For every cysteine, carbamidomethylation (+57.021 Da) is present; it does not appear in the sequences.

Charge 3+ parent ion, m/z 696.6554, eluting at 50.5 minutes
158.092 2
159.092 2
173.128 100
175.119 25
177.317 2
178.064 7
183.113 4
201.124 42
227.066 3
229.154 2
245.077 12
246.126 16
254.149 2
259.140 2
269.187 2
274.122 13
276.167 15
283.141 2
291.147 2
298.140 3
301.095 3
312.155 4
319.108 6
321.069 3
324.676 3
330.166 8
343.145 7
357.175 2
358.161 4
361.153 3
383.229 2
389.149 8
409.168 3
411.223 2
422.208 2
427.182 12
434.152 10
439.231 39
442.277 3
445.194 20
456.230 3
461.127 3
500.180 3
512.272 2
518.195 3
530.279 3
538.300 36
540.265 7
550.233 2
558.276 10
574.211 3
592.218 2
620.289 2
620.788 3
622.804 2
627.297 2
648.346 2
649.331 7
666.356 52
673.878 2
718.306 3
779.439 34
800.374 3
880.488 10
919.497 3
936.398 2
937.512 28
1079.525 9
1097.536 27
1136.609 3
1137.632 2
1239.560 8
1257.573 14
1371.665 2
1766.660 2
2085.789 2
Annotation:
173.128  a2
666.356  y5
201.124  b2
439.231  y3
538.300  y4
779.439  y6
937.512  y8
1097.536  y9
175.119  y1
445.194  b4
246.126  internal IC-CO
276.167  y2
1257.573  y10
274.122  internal IC
427.182  b4-H2O
245.077  internal ED
558.276  b5
434.152  internal CLC
880.488  y7
1079.525  y9-H2O
1239.560  y10-H2O
330.166  b3
389.149  internal DIC
649.331  y5-NH3
540.265  b5-H2O
319.108  internal CGT
358.161  internal IED
312.155  b3-H2O
183.113  b2-H2O
718.306  b6
919.497  y8-H2O
227.066  internal ED-H2O
301.095  internal CGT-H2O
324.676  y5-H2O^2
321.069  internal CC
530.279  a5
620.788  y10-H2O^2 M+1
648.346  y5-H2O
158.092  y1-NH3
422.208  y3-NH3
620.289  y10-H2O^2
259.140  y2-NH3
Possible peptides:
* SIEDICLCCGTLQVYTR, 99%
Precursor mass error: -2.0 ppm; Backbone bonds with an ion: 15 of 16; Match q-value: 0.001; Protein match: DNA (cytosine-5)-methyltransferase 3-like (Dnmt3l, Q9CWR8); Taxon: Mus musculus; Observed mass: 2086.944 Da

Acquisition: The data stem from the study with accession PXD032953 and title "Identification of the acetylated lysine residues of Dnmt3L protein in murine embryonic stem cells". The analysed material came from Mus musculus. Conditions of this sample: strain: embryonic stem cells; material: FLAG immunoprecipitate, gel band near 50 kDa; extract: anti-FLAG immunoprecipitation, in-gel trypsin/LysC digest. Digestion enzyme: trypsin. Spectra from Q Exactive.